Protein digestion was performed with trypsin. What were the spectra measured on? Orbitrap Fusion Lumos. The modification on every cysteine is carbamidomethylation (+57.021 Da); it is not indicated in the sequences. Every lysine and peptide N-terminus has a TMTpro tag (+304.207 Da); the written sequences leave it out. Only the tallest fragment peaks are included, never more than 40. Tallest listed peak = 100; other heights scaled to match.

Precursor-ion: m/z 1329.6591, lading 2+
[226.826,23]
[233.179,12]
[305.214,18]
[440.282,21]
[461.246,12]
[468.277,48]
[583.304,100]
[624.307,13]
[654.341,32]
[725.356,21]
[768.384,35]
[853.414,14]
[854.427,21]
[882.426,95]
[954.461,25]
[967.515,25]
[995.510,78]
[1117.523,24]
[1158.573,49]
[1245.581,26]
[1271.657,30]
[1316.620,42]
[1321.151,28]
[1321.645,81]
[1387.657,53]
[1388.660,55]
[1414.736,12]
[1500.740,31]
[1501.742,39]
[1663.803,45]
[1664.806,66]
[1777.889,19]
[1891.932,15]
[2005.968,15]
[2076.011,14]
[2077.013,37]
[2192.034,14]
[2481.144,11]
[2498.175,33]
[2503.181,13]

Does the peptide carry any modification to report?
No, none.

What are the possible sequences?
YDANNIYLAAQYTQTYNATR
Reliability: confident, 99%

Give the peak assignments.
461.25 [y_4], 624.31 [y_5], 725.36 [y_6], 853.41 [y_7], 954.46 [y_8], 1117.52 [y_9], 1245.58 [y_10], 1316.62 [y_11], 1387.66 [y_12], 1500.74 [y_13], 1663.80 [y_14], 2076.01 [y_18], 468.28 [b_1], 583.30 [b_2], 654.34 [b_3], 768.38 [b_4], 882.43 [b_5], 995.51 [b_6], 1158.57 [b_7], 1271.66 [b_8], 440.28 [a_1], 854.43 [a_5], 967.52 [a_6], 1321.15 [precursor-NH3++], 305.21 [tag ion], 1321.65 [precursor-NH3++ 13C], 1388.66 [y_12 13C], 1501.74 [y_13 13C], 1664.81 [y_14 13C]

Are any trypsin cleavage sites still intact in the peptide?
Zero missed sites.